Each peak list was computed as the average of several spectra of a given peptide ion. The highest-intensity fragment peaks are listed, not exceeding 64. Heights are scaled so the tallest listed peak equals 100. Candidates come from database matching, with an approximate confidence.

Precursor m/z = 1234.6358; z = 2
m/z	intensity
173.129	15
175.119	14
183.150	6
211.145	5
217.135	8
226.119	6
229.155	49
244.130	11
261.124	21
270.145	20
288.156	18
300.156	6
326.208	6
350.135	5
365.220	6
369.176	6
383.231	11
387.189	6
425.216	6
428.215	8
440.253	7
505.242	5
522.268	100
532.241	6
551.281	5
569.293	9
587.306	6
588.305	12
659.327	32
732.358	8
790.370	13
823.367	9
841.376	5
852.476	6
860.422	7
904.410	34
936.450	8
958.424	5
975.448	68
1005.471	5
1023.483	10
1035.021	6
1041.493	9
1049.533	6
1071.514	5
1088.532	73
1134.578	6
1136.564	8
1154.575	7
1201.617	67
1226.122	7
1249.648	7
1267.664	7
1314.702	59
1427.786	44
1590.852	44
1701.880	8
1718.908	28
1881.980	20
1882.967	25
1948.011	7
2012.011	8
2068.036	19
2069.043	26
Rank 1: SLSIGEYQYLLLLANMHPSYR (confident)
Mods: none
Molecular formula: C113H174N28O32S
Calculated monoisotopic mass: 2467.2570 Da
Matched intensity: 80%
Annotation:
ion	m/z
a2	173.129
y1	175.119
b3-18	270.145
b3	288.156
internal IGE	300.156
internal GEY	350.135
b4-18	383.231
internal SIGE	387.189
y3	425.216
b5-18	440.253
y4-17	505.242
y4	522.268
b6-18	569.293
b6	587.306
y5	659.327
b7-18	732.358
y6	790.370
b8-18	860.422
y7	904.410
y8-17	958.424
y8	975.448
b9-18	1023.483
b9	1041.493
y9-17	1071.514
y9	1088.532
y19^2+	1134.578
b10-18	1136.564
b10	1154.575
y10	1201.617
precursor-17^2+	1226.122
b11-18	1249.648
b11	1267.664
y11	1314.702
y12	1427.786
y13	1590.852
y14-17	1701.880
y14	1718.908
y15	1881.980
y15 iso1	1882.967
y17	2068.036
y17 iso1	2069.043

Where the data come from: Organism: Escherichia coli. Fragmented by HCD.